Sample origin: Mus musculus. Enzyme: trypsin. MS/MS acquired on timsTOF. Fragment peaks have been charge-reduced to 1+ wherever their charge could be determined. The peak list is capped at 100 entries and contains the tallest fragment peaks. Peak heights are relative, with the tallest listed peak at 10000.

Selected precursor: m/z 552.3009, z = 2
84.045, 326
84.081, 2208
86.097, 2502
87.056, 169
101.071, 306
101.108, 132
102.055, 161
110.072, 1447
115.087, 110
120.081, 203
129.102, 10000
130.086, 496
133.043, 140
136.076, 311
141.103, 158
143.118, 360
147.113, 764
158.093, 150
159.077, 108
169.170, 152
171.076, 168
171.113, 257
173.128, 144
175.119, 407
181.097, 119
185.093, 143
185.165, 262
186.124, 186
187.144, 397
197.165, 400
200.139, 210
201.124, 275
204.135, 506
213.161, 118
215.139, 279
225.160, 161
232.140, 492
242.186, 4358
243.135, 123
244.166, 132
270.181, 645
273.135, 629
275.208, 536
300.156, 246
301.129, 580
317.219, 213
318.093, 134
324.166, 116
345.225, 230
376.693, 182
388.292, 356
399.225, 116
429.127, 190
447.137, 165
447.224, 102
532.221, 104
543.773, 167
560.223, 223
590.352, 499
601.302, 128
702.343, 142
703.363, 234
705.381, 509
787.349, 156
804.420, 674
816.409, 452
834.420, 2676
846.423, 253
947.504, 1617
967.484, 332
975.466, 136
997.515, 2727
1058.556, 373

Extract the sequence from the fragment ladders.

The precursor, m/z 552.3009 with charge state 2+, has neutral mass 1102.587 Da.

The y ions, taken from the C-terminus, build up from water plus a proton (19.018):
y1 147.113: +128.095 = K
y2 275.208: +128.095 = K
y3 388.292: +113.084 = L/I
y5 590.352: +202.060 = maybe A + M, or D + S; order not shown
y6 705.381: +115.029 = D
y7 834.420: +129.039 = E
y8 947.504: +113.084 = L/I
MH+ minus the last y ion: 156.09 = V with the terminal +57.02

In the b series, reading runs from the N-terminus and begins at a proton (1.007):
b2 270.181: +269.174 = maybe L/I + R; order not shown
b3 399.225: +129.044 = E

Result: [Carbamidomethyl]-VLED<202.060>LKK, incomplete where a mass is shown. Mass does not tell L from I, so L stands for either.

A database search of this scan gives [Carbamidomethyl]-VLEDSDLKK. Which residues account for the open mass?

SD accounts for the 202.060 gap (calc. 202.059).
The whole peptide comes to 1102.587 Da, against 1102.587 measured.

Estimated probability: 0.85
What each peak is: [(84.05, "imm. E-H2O"), (84.08, "imm. K-NH3"), (86.10, "imm. L/I"), (101.11, "imm. K"), (102.06, "imm. E"), (129.10, "a1"), (130.09, "y1-NH3"), (147.11, "y1"), (215.14, "int(LE-CO)"), (242.19, "a2"), (243.14, "int(LE)"), (270.18, "b2"), (275.21, "y2"), (318.09, "int(DSD)"), (388.29, "y3"), (399.23, "b3"), (447.14, "int(EDSD)"), (590.35, "y5"), (705.38, "y6"), (816.41, "y7-H2O"), (834.42, "y7"), (947.50, "y8")]